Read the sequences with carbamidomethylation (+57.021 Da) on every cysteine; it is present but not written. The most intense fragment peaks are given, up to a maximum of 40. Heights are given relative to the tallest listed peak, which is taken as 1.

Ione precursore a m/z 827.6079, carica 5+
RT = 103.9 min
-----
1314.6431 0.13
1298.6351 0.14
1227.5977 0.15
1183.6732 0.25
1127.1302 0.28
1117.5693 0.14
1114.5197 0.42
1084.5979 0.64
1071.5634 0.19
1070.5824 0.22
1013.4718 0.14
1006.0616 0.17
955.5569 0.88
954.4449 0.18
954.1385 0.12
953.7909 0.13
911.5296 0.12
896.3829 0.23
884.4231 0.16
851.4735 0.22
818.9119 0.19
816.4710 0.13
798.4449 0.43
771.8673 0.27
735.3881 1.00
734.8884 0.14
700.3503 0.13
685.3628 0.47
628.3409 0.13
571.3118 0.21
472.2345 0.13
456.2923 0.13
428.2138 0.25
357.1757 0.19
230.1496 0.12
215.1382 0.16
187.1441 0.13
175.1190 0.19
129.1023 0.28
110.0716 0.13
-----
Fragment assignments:
mz,ion
175.1190,y1
896.3829,y7
771.8673,y13++
1114.5197,y20++
953.7909,y25+++
700.3503,b6
110.0716,imm(H)
Proposed peptide: CKEGKPVYISLPHFLHASPDVSEPIEGLHPNEDEHR
How sure: 0.60
Looks chimeric with: NNQHTVEMTLGGGACIIGGDLPAR, charge 3, m/z 827.74; its peaks: y4 456.2923, y6 628.3409, y7 685.3628, y8 798.4449, y9 911.5296, y10 1071.5634

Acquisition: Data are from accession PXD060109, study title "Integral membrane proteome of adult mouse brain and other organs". The biological source of the sample is Mus musculus. Recorded for this sample: genotype: wild type; material: lung; extract: integral membrane fraction (carbonate-extracted); time: adult. Cleaved with trypsin.